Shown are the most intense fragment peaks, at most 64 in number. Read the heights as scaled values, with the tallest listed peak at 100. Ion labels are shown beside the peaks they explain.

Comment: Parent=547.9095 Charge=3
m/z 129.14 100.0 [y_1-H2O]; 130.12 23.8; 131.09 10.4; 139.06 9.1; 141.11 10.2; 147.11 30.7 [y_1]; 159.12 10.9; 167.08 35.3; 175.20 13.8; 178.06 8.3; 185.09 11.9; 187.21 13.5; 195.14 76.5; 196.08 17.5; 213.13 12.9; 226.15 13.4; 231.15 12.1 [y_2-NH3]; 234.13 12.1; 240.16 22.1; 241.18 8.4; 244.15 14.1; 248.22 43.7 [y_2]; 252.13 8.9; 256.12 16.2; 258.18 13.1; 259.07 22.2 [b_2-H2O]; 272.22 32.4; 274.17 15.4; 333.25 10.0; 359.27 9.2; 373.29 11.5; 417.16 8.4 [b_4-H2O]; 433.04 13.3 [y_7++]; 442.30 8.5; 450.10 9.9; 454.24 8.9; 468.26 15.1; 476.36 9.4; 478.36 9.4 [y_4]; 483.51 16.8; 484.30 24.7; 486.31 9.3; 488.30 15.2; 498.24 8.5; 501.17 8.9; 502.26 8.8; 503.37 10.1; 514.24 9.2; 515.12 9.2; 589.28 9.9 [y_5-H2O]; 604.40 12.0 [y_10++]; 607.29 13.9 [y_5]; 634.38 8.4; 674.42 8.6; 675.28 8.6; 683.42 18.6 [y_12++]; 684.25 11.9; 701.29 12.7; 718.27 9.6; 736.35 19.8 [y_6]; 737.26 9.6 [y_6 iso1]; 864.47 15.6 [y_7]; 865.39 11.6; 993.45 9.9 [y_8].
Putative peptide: EM(+15.99)GTDVEKEETETK - secure, 99%
Mods: oxidation on M2 | Calculated monoisotopic mass: 1640.7087 Da | Precursor error: -1.2 ppm | Protein: A-kinase anchor protein 12 (Akap12, Q9WTQ5) | Position in protein: 1297-1310 | Measured neutral mass: 1640.707 Da

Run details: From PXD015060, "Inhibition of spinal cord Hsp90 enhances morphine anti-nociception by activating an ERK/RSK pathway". Sample from Mus musculus. Mass spectrometer: Orbitrap Fusion Lumos. The fragment scans are low resolution (about ±0.5 m/z).